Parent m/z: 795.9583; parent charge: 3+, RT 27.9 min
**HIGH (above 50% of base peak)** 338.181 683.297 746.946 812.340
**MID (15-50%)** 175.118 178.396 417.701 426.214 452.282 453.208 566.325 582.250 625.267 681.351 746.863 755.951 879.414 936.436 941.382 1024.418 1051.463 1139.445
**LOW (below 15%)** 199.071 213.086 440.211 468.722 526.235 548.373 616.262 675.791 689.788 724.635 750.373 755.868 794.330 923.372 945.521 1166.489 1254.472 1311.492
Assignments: 175.118 [y1 +R], 338.181 [y2 +Y], 453.208 [y3 +D], 582.250 [y4 +E], 683.297 [y5 +T], 812.340 [y6 +E], 941.382 [y7 +E], 452.282 [b1 +(+304.21)-F], 566.325 [b2 +N], 681.351 [b3 +D], 794.330 [y6-H2O], 923.372 [y7-H2O], 1024.418 [y8-H3PO4], 1139.445 [y9-H3PO4], 1254.472 [y10-H3PO4], 1311.492 [y11-H3PO4], 750.373 [b4-H3PO4], 879.414 [b5-H3PO4], 936.436 [b6-H3PO4], 1051.463 [b7-H3PO4], 1166.489 [b8-H3PO4]
Proposed sequence: (+304.21)-FNDS(+79.97)EGDDT(+79.97)EETEDYR
Posterior probability: 0.99
Modifications: a TMTpro tag on the N-terminus, phosphorylation on S4 and phosphorylation on T9
Elemental formula: C85[13C]7H135N21[15N]2O47P2
Monoisotopic mass: 2384.8531 Da
Error: -0.0 ppm
Share of listed intensity explained: 64%
Bond coverage: 10 of 15
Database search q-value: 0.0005
Protein match: Bcl-2-associated transcription factor 1 (BCLAF1, Q9NYF8)
Residues: 394-409
Order not shown by the fragments: S4-T9

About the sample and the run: The sample derives from Homo sapiens. The digesting enzyme was trypsin. MS2 spectra: HCD, acquired on Orbitrap Fusion Lumos.